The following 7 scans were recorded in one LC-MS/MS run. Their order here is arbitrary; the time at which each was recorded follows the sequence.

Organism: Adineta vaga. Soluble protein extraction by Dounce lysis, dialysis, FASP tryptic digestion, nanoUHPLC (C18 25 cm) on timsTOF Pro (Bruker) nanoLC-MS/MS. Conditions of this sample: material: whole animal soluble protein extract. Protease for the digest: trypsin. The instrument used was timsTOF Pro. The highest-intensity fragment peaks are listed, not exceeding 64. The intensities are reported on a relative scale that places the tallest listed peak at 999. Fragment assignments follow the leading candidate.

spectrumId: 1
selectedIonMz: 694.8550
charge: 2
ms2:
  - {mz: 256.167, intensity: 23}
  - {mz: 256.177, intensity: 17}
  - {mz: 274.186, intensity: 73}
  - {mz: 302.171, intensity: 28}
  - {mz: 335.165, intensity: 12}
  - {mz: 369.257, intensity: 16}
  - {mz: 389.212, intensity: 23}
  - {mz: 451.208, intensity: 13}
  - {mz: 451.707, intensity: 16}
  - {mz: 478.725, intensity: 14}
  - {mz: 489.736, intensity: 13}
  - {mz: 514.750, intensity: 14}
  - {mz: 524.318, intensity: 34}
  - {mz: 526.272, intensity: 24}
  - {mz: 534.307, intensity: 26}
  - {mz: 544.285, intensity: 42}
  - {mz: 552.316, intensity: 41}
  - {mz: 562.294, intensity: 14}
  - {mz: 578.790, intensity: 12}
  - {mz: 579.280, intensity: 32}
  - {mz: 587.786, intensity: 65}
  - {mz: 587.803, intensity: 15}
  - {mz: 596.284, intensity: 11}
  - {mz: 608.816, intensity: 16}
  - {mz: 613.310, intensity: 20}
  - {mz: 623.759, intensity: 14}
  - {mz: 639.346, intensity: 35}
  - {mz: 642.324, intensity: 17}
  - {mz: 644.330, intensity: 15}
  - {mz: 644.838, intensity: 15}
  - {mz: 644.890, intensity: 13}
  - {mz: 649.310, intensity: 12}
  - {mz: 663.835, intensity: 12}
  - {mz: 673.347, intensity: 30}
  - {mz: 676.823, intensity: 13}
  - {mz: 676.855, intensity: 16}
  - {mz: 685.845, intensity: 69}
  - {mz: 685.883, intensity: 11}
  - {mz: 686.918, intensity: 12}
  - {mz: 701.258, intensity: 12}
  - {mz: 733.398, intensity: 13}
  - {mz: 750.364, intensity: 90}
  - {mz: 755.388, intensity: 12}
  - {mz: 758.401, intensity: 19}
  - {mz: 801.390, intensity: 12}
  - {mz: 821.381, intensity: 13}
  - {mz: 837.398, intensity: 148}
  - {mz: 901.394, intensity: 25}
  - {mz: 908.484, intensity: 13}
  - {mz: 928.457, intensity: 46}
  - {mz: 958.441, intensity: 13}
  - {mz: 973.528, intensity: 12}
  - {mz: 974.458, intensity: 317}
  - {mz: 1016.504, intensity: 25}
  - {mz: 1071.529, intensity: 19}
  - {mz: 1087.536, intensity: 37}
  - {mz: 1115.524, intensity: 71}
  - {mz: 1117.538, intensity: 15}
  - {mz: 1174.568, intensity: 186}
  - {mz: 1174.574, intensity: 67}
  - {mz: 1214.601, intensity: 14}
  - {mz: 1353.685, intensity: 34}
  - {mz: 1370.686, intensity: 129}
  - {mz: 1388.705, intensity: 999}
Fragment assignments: 274.186 (y2 +VR), 389.212 (y3 +D), 526.272 (y4 +H), 613.310 (y5 +S), 750.364 (y6 +H), 837.398 (y7 +S), 974.458 (y8 +H), 1087.536 (y9 +I), 1174.574 (y10 +S), 587.786 (y10²⁺), 644.330 (y11²⁺ +I), 302.171 (b3 +TIS), 552.316 (b5 +IH), 639.346 (b6 +S), 1115.524 (b10), 1214.601 (b11 +V), 256.177 (y2-H2O), 596.284 (y5-NH3), 478.725 (y8-H2O²⁺), 578.790 (y10-H2O²⁺), 579.280 (y10-NH3²⁺), 534.307 (b5-H2O), 758.401 (b7-H2O), 524.318 (a5), 685.845 (parent-H2O²⁺), 1388.705 (parent), 644.838 (y11²⁺+i)
Top candidate: TISIHSHSHDVR
Confidence in the match: confident
Competing matches: nothing close
Elution time: 3.0 minutes

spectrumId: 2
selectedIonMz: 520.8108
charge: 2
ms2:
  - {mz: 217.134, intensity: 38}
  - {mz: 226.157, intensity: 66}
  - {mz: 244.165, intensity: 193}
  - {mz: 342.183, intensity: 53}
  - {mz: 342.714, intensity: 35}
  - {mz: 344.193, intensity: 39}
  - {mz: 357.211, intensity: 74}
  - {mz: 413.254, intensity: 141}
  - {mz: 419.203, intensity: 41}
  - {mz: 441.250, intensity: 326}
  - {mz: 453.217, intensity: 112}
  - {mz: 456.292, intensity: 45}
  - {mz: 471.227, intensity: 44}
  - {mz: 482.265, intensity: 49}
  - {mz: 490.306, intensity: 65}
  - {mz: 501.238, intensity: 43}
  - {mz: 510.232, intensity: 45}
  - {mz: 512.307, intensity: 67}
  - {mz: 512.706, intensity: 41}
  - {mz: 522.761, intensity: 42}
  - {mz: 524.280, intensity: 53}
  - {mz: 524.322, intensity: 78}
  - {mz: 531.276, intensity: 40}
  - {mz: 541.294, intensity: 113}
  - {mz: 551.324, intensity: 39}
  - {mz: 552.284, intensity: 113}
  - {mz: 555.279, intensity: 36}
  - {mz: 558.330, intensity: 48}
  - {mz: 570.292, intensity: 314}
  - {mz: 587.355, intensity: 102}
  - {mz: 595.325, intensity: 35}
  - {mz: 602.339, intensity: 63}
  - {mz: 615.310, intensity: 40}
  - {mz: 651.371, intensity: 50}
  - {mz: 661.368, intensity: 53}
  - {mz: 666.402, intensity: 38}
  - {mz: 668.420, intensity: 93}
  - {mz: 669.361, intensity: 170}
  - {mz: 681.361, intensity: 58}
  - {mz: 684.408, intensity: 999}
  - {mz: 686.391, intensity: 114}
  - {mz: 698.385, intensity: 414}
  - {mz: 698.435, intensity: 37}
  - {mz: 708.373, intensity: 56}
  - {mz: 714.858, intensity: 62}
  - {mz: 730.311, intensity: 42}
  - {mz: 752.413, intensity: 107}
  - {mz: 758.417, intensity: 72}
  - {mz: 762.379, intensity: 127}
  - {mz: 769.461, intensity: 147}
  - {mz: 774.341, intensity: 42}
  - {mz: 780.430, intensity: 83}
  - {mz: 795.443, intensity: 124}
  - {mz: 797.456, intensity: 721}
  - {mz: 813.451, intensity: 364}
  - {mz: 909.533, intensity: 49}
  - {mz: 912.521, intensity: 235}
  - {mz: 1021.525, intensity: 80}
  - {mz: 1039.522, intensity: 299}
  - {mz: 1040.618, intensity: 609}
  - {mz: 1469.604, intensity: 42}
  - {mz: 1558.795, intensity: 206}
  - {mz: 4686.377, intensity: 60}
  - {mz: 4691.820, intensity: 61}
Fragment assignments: 244.165 (y2 +PK), 490.306 (y4 +FV), 587.355 (y5 +P), 684.408 (y6 +P), 342.714 (y6²⁺), 813.451 (y7 +E), 912.521 (y8 +V), 357.211 (b3 +KVE), 551.324 (b5 +PP), 698.385 (b6 +F), 797.456 (b7 +V), 226.157 (y2-H2O), 795.443 (y7-H2O), 681.361 (b6-NH3), 780.430 (b7-NH3), 769.461 (a7), 512.307 (parent-NH3²⁺), 1040.618 (parent), 342.183 (int PPF), 441.250 (int PPFV), 471.227 (int EPPF)
Top candidate: KVEPPFVPK
Confidence in the match: confident
Competing matches: nothing close
Elution time: 27.8 minutes

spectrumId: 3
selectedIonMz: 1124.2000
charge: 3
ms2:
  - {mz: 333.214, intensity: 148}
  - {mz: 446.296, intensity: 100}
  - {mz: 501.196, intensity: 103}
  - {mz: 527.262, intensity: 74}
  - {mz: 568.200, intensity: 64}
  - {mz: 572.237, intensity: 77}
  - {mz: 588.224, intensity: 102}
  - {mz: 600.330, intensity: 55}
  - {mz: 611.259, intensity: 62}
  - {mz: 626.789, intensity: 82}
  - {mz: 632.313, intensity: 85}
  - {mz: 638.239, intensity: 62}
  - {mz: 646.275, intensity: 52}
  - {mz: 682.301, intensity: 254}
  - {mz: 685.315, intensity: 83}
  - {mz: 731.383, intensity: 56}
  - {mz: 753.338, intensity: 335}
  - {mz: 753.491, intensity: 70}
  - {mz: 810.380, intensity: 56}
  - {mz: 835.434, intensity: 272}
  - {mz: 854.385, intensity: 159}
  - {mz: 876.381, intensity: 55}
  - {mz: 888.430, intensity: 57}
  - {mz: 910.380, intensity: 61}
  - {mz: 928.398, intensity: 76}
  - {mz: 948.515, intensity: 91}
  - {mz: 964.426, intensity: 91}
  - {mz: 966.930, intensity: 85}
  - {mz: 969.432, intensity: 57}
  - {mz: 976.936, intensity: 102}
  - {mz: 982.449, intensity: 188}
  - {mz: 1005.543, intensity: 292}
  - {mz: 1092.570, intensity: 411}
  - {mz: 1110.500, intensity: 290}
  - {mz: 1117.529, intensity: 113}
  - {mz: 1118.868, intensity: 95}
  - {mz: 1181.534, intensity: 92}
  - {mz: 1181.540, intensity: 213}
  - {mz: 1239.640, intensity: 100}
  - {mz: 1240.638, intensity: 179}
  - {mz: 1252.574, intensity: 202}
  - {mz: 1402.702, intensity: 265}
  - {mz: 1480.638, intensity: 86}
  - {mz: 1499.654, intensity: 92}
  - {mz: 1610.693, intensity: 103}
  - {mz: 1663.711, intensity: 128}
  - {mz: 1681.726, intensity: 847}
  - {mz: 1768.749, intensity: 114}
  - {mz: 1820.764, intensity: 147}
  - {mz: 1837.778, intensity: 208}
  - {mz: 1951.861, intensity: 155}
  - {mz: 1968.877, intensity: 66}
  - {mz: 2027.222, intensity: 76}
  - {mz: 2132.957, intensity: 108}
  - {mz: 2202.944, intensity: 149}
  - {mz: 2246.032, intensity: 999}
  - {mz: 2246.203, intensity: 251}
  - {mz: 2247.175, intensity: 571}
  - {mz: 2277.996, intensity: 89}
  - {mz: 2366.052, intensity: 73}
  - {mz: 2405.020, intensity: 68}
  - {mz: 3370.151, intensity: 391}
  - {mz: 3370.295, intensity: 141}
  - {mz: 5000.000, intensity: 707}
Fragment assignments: 333.214 (y3 +SVK), 446.296 (y4 +I), 835.434 (y7 +C[+57.0215]QT), 948.515 (y8 +I), 1005.543 (y9 +G), 1092.570 (y10 +S), 1239.640 (y11 +F), 1402.702 (y12 +Y), 611.259 (b6), 682.301 (b7 +A), 753.338 (b8 +A), 854.385 (b9 +T), 982.449 (b10 +Q), 1110.500 (b11 +Q), 1181.534 (b12 +A), 1252.574 (b13 +A), 626.789 (b13²⁺), 1610.693 (b16 +DDQ), 1681.726 (b17 +A), 1768.749 (b18 +S), 928.398 (b19²⁺ +S), 1968.877 (b20 +L), 2366.052 (b23 +YFS), 964.426 (b10-H2O), 1663.711 (b17-H2O), 876.381 (b18-NH3²⁺), 1837.778 (b19-H2O), 1951.861 (b20-NH3), 2405.020 (b24-H2O)
Top candidate: [+42.0106]-AAGTHMAATQQAADDQASSLYFSGIC[+57.0215]QTISVK
Confidence in the match: confident
Competing matches: nothing close
Elution time: 77.9 minutes

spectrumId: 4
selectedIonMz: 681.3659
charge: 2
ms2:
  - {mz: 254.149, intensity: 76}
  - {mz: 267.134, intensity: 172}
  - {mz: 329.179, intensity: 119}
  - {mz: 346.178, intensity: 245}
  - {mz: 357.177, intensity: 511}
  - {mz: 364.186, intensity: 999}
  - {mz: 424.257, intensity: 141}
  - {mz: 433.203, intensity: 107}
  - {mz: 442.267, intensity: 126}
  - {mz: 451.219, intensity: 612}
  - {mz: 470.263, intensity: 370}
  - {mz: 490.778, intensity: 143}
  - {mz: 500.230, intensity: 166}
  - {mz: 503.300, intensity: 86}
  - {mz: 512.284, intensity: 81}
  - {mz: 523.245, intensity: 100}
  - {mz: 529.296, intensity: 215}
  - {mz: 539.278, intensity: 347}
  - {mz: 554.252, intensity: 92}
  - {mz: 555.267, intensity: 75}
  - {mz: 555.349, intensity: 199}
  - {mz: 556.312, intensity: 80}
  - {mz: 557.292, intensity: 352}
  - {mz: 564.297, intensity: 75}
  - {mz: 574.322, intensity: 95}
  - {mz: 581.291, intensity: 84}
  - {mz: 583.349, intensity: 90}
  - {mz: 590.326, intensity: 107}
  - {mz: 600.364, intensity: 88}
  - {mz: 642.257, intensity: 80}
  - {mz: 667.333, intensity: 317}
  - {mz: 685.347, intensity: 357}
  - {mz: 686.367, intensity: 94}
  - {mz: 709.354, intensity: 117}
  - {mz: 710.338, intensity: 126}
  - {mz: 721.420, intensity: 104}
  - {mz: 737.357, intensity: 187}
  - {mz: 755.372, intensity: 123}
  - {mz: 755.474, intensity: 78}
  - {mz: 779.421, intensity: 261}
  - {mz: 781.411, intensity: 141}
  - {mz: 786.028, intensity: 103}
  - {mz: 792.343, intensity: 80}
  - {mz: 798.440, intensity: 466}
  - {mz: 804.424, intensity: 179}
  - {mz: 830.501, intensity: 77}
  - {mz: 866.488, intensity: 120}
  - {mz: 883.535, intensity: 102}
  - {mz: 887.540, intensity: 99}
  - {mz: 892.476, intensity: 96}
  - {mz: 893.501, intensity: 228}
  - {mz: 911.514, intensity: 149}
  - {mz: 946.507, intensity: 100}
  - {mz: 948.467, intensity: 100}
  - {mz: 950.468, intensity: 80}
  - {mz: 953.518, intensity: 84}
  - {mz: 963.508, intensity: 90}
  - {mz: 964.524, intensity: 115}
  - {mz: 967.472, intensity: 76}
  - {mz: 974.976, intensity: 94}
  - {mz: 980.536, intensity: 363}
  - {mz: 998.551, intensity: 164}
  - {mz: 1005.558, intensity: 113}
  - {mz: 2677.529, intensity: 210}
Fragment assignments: 267.134 (y2 +FT), 364.186 (y3 +P), 451.219 (y4 +S), 564.297 (y5 +L), 892.476 (y8 +SQL), 1005.558 (y9 +L), 357.177 (b3 +NEL), 470.263 (b4 +L), 557.292 (b5 +S), 685.347 (b6 +Q), 798.440 (b7 +L), 911.514 (b8 +L), 998.551 (b9 +S), 346.178 (y3-H2O), 433.203 (y4-H2O), 539.278 (b5-H2O), 667.333 (b6-H2O), 781.411 (b7-NH3), 893.501 (b8-H2O), 980.536 (b9-H2O), 329.179 (a3), 442.267 (a4), 529.296 (a5)
Top candidate: NELLSQLLSPFT
Confidence in the match: confident
Competing matches: nothing close
Elution time: 97.8 minutes

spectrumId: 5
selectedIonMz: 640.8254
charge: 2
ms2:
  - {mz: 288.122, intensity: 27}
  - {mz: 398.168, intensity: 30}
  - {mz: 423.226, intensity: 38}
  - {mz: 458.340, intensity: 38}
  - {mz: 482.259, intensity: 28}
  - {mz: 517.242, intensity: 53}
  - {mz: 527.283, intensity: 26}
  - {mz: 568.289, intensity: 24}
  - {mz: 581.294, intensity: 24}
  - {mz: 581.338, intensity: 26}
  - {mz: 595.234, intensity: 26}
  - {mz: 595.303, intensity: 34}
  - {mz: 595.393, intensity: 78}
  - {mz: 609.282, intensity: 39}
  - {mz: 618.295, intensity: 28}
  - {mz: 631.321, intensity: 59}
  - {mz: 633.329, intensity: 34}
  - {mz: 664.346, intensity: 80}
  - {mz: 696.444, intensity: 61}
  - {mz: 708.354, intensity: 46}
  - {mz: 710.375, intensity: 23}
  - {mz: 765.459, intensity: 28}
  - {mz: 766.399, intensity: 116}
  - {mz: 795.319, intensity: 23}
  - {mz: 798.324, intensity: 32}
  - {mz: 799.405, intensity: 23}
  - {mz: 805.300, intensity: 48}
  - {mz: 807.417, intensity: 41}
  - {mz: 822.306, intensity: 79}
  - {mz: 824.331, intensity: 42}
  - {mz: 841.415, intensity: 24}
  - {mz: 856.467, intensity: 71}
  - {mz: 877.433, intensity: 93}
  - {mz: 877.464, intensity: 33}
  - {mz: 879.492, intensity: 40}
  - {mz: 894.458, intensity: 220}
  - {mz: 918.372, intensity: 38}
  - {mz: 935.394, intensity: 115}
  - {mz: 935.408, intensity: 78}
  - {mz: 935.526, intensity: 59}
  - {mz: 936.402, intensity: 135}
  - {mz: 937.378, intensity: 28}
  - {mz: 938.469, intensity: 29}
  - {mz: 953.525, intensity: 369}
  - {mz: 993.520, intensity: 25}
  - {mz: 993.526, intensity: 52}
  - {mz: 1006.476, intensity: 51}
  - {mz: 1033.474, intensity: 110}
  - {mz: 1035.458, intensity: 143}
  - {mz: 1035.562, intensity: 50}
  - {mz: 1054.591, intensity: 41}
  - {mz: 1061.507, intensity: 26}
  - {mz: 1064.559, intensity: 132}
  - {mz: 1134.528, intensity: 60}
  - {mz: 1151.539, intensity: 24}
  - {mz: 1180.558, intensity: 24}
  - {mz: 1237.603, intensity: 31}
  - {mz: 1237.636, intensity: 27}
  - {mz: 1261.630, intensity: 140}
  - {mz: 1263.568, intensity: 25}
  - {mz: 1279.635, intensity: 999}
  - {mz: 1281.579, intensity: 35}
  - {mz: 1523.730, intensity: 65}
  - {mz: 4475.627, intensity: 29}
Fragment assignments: 423.226 (y3 +FEK), 766.399 (y6 +TLE), 894.458 (y7 +Q), 993.526 (y8 +V), 1064.559 (y9 +A), 288.122 (b3 +SEA), 1134.528 (b10), 877.433 (y7-NH3)
Top candidate: SEAVQTLEFEK
Confidence in the match: confident
Competing matches: nothing close
Elution time: 39.2 minutes

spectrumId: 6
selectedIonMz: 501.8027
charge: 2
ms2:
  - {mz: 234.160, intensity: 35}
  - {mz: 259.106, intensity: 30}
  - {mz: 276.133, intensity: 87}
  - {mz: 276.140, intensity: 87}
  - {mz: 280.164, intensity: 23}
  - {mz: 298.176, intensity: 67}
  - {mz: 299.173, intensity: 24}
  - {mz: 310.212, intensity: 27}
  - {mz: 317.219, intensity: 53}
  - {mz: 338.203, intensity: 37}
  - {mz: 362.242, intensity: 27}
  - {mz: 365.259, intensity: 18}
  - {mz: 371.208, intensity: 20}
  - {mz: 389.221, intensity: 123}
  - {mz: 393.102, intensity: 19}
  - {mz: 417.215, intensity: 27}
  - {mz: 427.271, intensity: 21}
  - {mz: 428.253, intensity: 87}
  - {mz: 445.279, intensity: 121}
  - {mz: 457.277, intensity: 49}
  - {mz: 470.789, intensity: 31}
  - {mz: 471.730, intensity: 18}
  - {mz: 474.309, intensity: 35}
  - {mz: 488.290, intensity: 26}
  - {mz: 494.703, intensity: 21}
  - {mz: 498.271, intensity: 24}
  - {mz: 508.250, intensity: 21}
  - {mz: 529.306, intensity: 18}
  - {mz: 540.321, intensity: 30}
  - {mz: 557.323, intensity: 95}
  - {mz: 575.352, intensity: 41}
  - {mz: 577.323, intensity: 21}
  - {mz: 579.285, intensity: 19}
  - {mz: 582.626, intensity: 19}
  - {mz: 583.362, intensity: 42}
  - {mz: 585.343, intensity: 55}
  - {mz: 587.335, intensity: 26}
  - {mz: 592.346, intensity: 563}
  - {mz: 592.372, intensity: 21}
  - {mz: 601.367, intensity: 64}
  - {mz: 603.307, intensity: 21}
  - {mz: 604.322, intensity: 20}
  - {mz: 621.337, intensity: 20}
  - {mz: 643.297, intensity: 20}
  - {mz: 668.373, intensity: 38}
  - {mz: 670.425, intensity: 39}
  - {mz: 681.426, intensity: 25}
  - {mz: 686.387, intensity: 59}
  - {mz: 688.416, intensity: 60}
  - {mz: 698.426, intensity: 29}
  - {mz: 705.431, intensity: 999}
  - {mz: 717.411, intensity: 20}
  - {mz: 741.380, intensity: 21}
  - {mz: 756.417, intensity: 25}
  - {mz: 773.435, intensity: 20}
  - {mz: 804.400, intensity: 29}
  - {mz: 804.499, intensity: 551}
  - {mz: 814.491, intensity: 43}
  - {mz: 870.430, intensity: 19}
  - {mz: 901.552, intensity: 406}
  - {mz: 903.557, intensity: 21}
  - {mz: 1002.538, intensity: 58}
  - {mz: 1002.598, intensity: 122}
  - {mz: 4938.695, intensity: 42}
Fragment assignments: 317.219 (y3 +LGK), 445.279 (y4 +Q), 592.346 (y5 +F), 705.431 (y6 +L), 804.499 (y7 +V), 901.552 (y8 +P), 298.176 (b3 +TPV), 686.387 (b6 +LFQ), 428.253 (y4-NH3), 280.164 (b3-H2O), 540.321 (b5-H2O), 668.373 (b6-H2O), 1002.598 (parent), 276.133 (int FQ), 299.173 (int QLG), 310.212 (int PVL), 389.221 (int LFQ), 488.290 (int VLFQ), 585.343 (int PVLFQ), 698.426 (int PVLFQL)
Top candidate: TPVLFQLGK
Confidence in the match: confident
Competing matches: nothing close
Elution time: 54.4 minutes

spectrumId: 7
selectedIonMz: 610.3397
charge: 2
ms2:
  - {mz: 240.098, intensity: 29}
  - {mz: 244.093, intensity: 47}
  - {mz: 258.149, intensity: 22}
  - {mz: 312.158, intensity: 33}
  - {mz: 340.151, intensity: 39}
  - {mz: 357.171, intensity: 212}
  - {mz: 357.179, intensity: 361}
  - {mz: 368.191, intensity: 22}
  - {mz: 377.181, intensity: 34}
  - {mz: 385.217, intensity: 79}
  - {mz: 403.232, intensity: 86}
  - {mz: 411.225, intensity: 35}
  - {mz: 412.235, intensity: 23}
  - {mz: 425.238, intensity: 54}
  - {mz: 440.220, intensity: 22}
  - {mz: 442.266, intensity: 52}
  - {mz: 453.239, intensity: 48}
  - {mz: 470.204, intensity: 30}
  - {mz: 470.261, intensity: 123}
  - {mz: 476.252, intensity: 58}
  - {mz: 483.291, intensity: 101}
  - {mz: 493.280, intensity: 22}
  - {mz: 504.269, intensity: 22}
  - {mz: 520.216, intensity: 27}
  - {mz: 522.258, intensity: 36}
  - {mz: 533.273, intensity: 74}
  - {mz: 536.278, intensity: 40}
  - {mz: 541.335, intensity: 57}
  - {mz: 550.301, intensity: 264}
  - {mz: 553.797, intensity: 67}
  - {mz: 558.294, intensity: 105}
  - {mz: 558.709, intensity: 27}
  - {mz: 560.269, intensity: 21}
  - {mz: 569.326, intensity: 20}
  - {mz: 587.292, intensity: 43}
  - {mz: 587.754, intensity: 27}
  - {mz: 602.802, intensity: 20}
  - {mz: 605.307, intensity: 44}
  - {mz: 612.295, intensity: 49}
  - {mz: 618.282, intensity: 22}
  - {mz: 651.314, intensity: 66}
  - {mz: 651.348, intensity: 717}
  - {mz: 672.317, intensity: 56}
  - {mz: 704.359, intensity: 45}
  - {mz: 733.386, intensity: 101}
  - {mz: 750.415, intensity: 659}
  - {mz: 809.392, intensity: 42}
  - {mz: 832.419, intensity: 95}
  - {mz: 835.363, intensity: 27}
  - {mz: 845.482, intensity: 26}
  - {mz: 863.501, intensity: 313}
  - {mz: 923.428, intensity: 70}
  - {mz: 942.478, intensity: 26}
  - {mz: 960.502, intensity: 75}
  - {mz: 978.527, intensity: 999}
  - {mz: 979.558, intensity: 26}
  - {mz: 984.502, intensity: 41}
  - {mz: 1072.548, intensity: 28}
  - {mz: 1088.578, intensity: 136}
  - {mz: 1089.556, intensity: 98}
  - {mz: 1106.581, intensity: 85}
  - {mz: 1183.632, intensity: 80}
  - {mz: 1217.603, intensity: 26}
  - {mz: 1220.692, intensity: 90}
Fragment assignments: 403.232 (y3 +QQK), 550.301 (y4 +F), 651.348 (y5 +T), 750.415 (y6 +V), 863.501 (y7 +I), 978.527 (y8 +D), 1106.581 (y9 +Q), 553.797 (y9²⁺), 357.179 (b3 +LQD), 470.261 (b4 +I), 569.326 (b5 +V), 258.149 (y2-NH3), 385.217 (y3-H2O), 533.273 (y4-NH3), 733.386 (y6-NH3), 845.482 (y7-H2O), 1088.578 (y9-H2O), 1089.556 (y9-NH3), 340.151 (b3-NH3), 453.239 (b4-NH3), 442.266 (a4), 541.335 (a5), 244.093 (int QD), 377.181 (int TFQ), 476.252 (int VTFQ)
Top candidate: LQDIVTFQQK
Confidence in the match: confident
Competing matches: nothing close
Elution time: 42.5 minutes